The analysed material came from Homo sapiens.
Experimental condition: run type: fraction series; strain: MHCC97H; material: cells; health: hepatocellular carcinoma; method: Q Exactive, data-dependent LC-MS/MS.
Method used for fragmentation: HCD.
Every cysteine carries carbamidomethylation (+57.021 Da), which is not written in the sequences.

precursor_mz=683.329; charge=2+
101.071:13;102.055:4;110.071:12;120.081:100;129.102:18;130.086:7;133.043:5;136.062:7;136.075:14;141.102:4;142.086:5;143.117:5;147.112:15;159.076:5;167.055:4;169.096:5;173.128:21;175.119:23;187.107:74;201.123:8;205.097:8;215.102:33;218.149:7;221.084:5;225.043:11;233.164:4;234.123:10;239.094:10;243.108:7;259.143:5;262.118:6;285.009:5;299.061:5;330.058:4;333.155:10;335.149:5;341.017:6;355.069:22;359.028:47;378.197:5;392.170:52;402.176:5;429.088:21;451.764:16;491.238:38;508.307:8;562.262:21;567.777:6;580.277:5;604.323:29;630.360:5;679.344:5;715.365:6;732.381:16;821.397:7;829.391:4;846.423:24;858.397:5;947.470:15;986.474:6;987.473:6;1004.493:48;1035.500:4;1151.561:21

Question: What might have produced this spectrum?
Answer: DVFGTNQLVGCR
ID confidence: firm

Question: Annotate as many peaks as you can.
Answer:
- 101.071: Imm-Q
- 120.081: Imm-F
- 133.043: Imm-C(cam)
- 159.076: internal GT
- 175.119: y1
- 187.107: a2
- 205.097: internal FG
- 215.102: b2
- 243.108: internal NQ
- 335.149: y2
- 392.170: y3
- 491.238: y4
- 604.323: y5
- 732.381: y6
- 829.391: y7-NH3
- 846.423: y7
- 858.397: b8-NH3
- 947.470: y8
- 986.474: y9-H2O
- 987.473: y9-NH3
- 1004.493: y9
- 1151.561: y10